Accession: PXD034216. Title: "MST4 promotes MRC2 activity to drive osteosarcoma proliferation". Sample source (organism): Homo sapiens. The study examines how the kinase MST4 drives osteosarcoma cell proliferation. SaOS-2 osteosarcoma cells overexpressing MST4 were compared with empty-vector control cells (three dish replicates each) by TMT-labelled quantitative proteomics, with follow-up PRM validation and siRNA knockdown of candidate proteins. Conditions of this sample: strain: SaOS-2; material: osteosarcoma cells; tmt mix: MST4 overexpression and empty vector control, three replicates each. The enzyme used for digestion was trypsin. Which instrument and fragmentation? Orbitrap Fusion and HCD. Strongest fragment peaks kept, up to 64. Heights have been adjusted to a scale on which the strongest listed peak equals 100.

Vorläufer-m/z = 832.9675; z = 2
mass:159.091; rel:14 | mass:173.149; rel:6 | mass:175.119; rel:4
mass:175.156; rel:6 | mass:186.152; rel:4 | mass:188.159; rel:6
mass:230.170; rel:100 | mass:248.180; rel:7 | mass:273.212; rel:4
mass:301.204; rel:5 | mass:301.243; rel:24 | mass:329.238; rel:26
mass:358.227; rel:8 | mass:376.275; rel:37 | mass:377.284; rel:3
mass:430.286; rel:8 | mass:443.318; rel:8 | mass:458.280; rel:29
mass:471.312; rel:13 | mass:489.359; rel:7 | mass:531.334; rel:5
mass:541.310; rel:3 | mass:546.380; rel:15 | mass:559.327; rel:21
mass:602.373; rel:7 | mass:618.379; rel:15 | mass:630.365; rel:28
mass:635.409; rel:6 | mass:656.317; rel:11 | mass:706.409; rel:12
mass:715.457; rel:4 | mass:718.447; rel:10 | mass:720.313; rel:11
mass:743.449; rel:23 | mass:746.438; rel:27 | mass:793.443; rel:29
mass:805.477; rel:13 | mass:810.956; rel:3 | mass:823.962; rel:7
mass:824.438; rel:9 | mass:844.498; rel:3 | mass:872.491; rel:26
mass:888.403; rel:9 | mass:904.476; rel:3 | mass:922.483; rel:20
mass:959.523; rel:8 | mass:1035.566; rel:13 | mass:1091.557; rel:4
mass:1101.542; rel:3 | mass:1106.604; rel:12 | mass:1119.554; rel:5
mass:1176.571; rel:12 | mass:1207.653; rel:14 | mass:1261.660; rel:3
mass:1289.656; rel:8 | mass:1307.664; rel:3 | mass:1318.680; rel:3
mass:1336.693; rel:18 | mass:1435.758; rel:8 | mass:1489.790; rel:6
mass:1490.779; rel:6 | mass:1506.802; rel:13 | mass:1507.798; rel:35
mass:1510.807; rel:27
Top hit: [TMT6plex]-VETALESC[Carbamidomethyl]GLK[TMT6plex]
Chance of being right: 99%
Formula: C66[13C]8H127N15[15N]2O23S; Calculated monoisotopic mass: 1663.9221 Da; Precursor error: -1.0 ppm; Explained intensity: 64%; Neutral mass: 1663.920 Da; Order not fixed by the main ion series: none
Assigned peaks: 230.170: intact tag; 301.243: a1; 329.238: b1; 376.275: y1; 430.286: a2; 458.280: b2; 489.359: y2; 531.334: a3; 546.380: y3; 559.327: b3; 602.373: a4; 630.365: b4; 706.409: y4; 715.457: a5; 743.449: b5; 793.443: y5; 823.962: p-H2O++; 844.498: a6; 872.491: b6; 904.476: y6-H2O; 922.483: y6; 959.523: b7; 1035.566: y7; 1091.557: a8; 1101.542: b8-H2O; 1106.604: y8; 1119.554: b8; 1176.571: b9; 1207.653: y9; 1261.660: a10; 1289.656: b10; 1318.680: y10-H2O; 1336.693: y10